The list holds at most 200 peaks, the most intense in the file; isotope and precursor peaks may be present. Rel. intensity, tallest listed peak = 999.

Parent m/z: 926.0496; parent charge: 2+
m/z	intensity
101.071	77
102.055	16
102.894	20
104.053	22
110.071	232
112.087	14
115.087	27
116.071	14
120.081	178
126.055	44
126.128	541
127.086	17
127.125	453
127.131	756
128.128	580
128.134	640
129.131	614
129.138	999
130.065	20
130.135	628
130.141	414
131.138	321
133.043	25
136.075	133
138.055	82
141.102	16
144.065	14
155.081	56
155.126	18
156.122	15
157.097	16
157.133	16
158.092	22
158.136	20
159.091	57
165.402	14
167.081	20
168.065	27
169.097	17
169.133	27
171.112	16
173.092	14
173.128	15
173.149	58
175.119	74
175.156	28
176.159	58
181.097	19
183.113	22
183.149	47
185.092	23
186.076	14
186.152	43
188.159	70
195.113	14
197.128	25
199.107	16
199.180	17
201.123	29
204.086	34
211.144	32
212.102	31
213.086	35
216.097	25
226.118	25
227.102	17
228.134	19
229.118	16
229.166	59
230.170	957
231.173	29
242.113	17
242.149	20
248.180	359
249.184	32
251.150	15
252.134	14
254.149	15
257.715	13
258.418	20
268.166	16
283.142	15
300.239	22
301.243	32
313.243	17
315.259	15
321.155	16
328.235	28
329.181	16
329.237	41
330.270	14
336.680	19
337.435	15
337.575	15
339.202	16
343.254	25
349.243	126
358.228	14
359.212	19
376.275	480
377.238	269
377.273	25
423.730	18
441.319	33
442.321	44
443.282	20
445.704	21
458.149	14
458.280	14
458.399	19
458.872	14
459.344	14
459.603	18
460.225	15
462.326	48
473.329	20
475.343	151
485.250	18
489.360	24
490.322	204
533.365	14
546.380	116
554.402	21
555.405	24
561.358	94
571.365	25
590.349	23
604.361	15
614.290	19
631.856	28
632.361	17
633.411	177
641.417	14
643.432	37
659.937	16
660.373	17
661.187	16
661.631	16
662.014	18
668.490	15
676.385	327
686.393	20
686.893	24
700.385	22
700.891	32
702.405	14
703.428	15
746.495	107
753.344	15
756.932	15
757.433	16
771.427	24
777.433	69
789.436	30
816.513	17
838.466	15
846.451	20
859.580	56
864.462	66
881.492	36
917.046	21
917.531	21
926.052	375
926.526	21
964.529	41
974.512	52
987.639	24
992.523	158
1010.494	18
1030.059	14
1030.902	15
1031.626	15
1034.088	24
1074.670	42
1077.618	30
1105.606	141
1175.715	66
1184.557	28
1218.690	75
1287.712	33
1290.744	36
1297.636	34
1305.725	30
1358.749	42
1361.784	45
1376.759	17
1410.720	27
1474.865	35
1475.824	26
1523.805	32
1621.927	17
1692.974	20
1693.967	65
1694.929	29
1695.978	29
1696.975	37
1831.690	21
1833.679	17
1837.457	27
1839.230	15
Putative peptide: (tmt)-FLADTSQLLSAVK(tmt) - 0.99
Mods: a TMT 6/10/11-plex tag on the N-terminus and a TMT 6/10/11-plex tag on K13 | Molecular formula: C79[13C]8H145N17[15N]2O24 | Mass error: -3.9 ppm | Backbone bonds with an ion: 12 of 12 | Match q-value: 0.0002 | Protein match: Nesprin-2 (Syne2, Q6ZWQ0) | Position in protein: 5702-5714 | Order taken from the database: none
Fragment annotation:
* 129.138 = reporter
* 230.170 = whole tag
* 127.131 = reporter
* 128.134 = reporter
* 130.135 = reporter
* 129.131 = reporter
* 128.128 = reporter
* 126.128 = reporter
* 376.275 = y1
* 127.125 = reporter
* 130.141 = reporter
* 926.052 = parent^2+
* 676.385 = b4
* 131.138 = reporter
* 377.238 = b1
* 490.322 = b2
* 120.081 = F immonium
* 633.411 = y4
* 992.523 = b7
* 475.343 = y2
* 1105.606 = b8
* 349.243 = a1
* 546.380 = y3
* 746.495 = y5
* 561.358 = b3
* 101.071 = Q immonium
* 1218.690 = b9
* 777.433 = b5
* 1175.715 = y9
* 864.462 = b6
* 859.580 = y6
* 974.512 = b7-18
* 462.326 = a2
* 1361.784 = y11
* 1358.749 = b11-18
* 1074.670 = y8
* 964.529 = a7
* 1290.744 = y10
* 1474.865 = y12
* 1287.712 = b10-18
* 1305.725 = b10
* 1077.618 = a8
* 201.123 = internal LS
* 231.173 = whole tag M+1
* 1475.824 = b12
* 216.097 = internal SQ
* 987.639 = y7
* 183.113 = internal LS-18
* 917.046 = parent-18^2+
* 917.531 = parent-17^2+
* 846.451 = b6-18
* 242.149 = internal QL
* 1376.759 = b11
* 171.112 = internal AV
* 329.181 = internal SQL
* 173.128 = internal LS-28
* 533.365 = a3
Probably co-isolated: (tmt)-VLLLSSPGLEEFYR, 2+, precursor 926.52. Ions: y1 175.119, b2 442.321, y3 485.250, b3 555.405, y4 614.290, b4 668.490, y8 1010.494, y10 1184.557, y11 1297.636, y12 1410.720, y13 1523.805

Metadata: Species: Mus musculus. Conditions of this sample: material: primary lung fibroblasts; tmt channels: control, hypoosmotic, hyperosmotic, low temperature, high temperature (duplicates) mixed in one run. The digest was prepared with trypsin. Fragmentation: HCD; instrument: Q Exactive.